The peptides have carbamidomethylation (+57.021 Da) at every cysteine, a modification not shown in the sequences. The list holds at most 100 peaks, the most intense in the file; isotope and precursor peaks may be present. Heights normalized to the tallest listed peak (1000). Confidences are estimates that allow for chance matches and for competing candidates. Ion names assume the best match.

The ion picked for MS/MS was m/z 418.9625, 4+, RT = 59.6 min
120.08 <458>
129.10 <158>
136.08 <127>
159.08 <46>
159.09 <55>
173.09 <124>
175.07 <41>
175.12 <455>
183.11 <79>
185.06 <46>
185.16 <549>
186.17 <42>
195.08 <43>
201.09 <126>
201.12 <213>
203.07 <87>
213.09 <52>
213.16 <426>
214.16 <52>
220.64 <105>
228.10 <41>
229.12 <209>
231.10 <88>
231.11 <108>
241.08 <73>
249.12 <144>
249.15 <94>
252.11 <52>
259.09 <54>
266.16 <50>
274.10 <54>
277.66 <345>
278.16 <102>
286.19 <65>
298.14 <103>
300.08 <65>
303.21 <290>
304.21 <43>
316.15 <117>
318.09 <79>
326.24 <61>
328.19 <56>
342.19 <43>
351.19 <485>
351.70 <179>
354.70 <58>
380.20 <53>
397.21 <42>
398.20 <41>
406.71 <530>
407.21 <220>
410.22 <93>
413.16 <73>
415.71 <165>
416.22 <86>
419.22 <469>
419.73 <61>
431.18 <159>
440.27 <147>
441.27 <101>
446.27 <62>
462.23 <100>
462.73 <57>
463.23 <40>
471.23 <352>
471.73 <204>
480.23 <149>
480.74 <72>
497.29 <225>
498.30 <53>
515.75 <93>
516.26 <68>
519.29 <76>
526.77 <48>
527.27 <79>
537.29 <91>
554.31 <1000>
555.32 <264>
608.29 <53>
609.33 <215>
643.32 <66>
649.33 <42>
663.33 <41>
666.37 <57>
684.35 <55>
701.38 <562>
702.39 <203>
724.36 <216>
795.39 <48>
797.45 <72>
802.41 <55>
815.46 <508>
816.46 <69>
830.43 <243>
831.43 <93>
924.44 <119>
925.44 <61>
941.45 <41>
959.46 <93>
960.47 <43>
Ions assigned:
y1	175.12
y2	303.21
y3	440.27
y3^2	220.64
y4	497.29
y4^2	249.15
y5	554.31
y5^2	277.66
y6	701.38
y6^2	351.19
y7	830.43
y7^2	415.71
y8	959.46
y8^2	480.23
y9^2	515.75
b2	213.16
b3	326.24
b6	643.32
y2-NH3	286.19
y5-NH3	537.29
y6-NH3	684.35
y7-H2O^2	406.71
y8-H2O	941.45
y8-H2O^2	471.23
a2	185.16
internal AE-CO	173.09
internal DS-CO	175.07
internal DS-H2O	185.06
internal AE	201.09
internal LD-CO	201.12
internal DS	203.07
internal LD	229.12
internal EE-CO	231.10
internal EE-H2O	241.08
internal GGH	252.11
internal EE	259.09
internal HK	266.16
internal SDA	274.10
internal LDS-H2O	298.14
internal DSD-H2O	300.08
internal LDS	316.15
internal DSD	318.09
internal VLD	328.19
internal GGHK	380.20
internal LDSD	431.18
imm F	120.08
a2 iso1	186.17
b2 iso1	214.16
y5^2 iso1	278.16
y2 iso1	304.21
y6^2 iso1	351.70
y7-H2O^2 iso1	407.21
y7^2 iso1	416.22
y8-H2O^2 iso1	471.73
y8^2 iso1	480.74
y4 iso1	498.30
y9^2 iso1	516.26
y5 iso1	555.32
y6 iso1	702.39
y7 iso1	831.43
y8 iso1	960.47
Putative IDs:
1. LVLDSDAEEFGGHKR, near certain, 99%
Modified residues: none; Calculated monoisotopic mass: 1671.8216 Da; Error: -0.4 ppm; Share of listed intensity explained: 74%; Bond coverage: 11 of 14; From protein: 1,4-alpha-glucan branching enzyme (MEDL_23370, A0A8S3RKR2); Residues: 637-651; Observed mass: 1671.821 Da; Residues whose order the peaks leave open: L1-V2, D4-D6

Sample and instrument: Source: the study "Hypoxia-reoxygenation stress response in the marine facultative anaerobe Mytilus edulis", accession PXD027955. Origin (species): Mytilus edulis. Sample conditions: material: digestive gland mitochondria; extract: phosphoprotein enrichment; treatment: normoxic control. The peptides come from proteins digested with trypsin. The data come from Q Exactive.